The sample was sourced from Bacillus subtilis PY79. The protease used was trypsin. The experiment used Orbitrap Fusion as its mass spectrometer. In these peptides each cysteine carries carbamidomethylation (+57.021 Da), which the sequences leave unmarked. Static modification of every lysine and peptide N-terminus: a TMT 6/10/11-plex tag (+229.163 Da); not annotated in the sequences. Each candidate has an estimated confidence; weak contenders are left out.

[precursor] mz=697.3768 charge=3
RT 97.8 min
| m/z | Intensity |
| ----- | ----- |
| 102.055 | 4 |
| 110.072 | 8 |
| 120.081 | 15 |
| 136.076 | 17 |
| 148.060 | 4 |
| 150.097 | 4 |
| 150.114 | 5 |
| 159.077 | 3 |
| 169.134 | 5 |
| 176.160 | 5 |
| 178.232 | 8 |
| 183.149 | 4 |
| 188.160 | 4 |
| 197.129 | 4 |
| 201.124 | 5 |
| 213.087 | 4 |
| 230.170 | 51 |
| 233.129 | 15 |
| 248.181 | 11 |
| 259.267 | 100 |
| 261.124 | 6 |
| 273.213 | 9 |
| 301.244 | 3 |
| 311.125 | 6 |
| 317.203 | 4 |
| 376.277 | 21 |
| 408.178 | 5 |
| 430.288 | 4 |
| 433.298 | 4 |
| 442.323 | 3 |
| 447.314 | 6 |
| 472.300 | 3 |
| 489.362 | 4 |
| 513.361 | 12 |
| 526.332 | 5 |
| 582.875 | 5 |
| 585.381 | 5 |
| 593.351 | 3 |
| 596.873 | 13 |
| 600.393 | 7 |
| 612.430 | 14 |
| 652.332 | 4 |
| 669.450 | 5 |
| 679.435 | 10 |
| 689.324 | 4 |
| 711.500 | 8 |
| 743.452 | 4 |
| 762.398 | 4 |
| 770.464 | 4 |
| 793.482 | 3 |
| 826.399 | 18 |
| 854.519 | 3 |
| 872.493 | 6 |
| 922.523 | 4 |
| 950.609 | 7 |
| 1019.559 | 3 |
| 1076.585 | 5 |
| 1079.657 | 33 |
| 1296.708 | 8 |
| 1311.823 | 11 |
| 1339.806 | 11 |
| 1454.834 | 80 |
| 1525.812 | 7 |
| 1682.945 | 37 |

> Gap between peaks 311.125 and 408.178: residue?
Observed difference: 97.053. Matching residue: proline (P). Residue mass: 97.053.

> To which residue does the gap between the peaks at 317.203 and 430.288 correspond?
Measured gap 113.085 versus residue mass 113.084: a match to leucine or isoleucine (L/I).

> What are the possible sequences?
SLYKELFDIDPYE (confidence 99%)

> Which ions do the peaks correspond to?
148.060 [y1+]; 311.125 [y2+]; 408.178 [y3+]; 317.203 [b1+]; 430.288 [b2+]; 593.351 [b3+]; 950.609 [b4+]; 1079.657 [b5+]; 596.873 [b6++]; 1339.806 [b7+]; 1454.834 [b8+]; 1682.945 [b10+]; 600.393 [internal KEL]; 102.055 [imm E]; 120.081 [imm F]; 136.076 [imm Y]; 230.170 [whole tag]

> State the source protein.
Transcriptional regulator SplA (splA, P37955), residues 67 to 79.

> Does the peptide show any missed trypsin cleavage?
1 in total, after K4.

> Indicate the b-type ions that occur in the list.
b1, b2, b3, b4, b5, b6, b7, b8 and b10.

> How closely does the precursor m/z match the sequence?
Calculation gives m/z 697.3748, hence an error of +2.9 ppm.